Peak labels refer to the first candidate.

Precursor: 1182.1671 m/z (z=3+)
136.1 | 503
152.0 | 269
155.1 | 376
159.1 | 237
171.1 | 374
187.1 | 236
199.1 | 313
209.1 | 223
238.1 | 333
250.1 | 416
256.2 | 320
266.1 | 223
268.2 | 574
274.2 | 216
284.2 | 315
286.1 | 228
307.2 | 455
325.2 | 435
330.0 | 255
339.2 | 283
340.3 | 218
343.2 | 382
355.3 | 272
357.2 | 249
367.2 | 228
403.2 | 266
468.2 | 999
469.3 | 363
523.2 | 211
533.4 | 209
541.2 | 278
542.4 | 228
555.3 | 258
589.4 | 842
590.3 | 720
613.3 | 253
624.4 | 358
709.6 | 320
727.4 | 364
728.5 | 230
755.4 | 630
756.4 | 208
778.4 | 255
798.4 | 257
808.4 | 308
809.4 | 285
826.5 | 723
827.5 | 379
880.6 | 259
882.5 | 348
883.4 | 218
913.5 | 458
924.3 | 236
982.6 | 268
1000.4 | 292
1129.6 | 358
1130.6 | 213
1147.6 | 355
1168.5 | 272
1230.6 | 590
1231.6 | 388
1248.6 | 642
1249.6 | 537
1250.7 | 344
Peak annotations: no ion series assigned
Likeliest peptide: unassigned

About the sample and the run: The sample derives from Mus musculus. For these measurements the instrument was Orbitrap Fusion Lumos. Low-resolution MS/MS; allow 0.5 m/z on fragment masses.